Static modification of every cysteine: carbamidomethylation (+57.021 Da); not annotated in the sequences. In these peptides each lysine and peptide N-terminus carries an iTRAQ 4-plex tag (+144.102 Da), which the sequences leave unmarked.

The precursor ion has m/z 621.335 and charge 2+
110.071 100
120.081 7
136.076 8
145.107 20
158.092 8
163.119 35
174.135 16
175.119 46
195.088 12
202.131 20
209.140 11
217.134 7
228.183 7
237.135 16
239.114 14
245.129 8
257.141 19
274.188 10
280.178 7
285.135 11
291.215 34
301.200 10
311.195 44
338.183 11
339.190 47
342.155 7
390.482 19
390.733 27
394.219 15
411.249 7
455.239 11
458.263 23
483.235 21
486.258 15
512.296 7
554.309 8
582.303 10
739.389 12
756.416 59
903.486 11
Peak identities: 175.119 is y1+, 274.188 is y2+, 411.249 is y3+, 512.296 is y4+, 756.416 is y6+, 903.486 is y7+, 202.131 is b1+, 339.190 is b2+, 486.258 is b3+, 158.092 is y1-NH3+, 394.219 is y3-NH3+, 739.389 is y6-NH3+, 174.135 is a1+, 311.195 is a2+, 458.263 is a3+, 209.140 is internal HV-CO, 217.134 is internal FP-CO, 237.135 is internal HV, 239.114 is internal TH, 245.129 is internal FP, 257.141 is internal HF-CO, 285.135 is internal HF, 338.183 is internal THV, 483.235 is internal PFTH, 582.303 is internal PFTHV, 110.071 is imm H, 120.081 is imm F
Possible identities:
* GHFPFTHVR - 99%
Monoisotopic mass: 1240.6587 Da
Backbone bonds with an ion: 7 of 8
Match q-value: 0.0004
Observed mass: 1240.655 Da

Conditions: Organism(s): Homo sapiens. Protease used: trypsin. Source instrument: LTQ Orbitrap Velos.